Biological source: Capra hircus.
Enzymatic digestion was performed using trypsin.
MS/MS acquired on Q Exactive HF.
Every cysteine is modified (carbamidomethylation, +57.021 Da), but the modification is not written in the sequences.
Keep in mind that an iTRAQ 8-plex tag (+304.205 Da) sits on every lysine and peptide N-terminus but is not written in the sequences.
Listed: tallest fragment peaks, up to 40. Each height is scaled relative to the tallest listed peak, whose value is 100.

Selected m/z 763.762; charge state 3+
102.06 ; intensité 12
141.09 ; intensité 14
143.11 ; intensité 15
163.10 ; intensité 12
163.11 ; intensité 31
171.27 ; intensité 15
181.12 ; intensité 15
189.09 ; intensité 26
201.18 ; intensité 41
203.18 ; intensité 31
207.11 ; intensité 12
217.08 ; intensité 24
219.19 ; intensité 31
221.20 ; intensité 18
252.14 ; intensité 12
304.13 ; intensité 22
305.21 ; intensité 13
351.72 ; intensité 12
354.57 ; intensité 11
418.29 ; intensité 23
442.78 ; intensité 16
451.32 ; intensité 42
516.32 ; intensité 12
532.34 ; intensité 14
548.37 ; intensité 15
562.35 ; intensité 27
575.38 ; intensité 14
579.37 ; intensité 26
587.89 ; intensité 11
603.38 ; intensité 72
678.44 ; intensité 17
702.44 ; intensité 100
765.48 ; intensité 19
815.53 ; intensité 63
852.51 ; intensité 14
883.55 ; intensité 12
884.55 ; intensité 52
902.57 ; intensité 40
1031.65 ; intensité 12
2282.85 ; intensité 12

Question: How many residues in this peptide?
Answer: 17 residues long.

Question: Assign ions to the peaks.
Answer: b5 702.44 | b4 603.38 | b6 815.53 | b7-H2O 884.55 | y1 451.32 | b7 902.57 | y2-NH3 562.35 | y2 579.37 | int(SE) 217.08 | b1 418.29 | y4 765.48 | y3 678.44 | b3 532.34 | a4 575.38 | y5 852.51 | cleaved tag 305.21 | E immonium 102.06

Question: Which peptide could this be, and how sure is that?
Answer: LGGAVLSFSEATSSVQK [99%]

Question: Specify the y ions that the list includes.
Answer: y1, y2, y3, y4 and y5.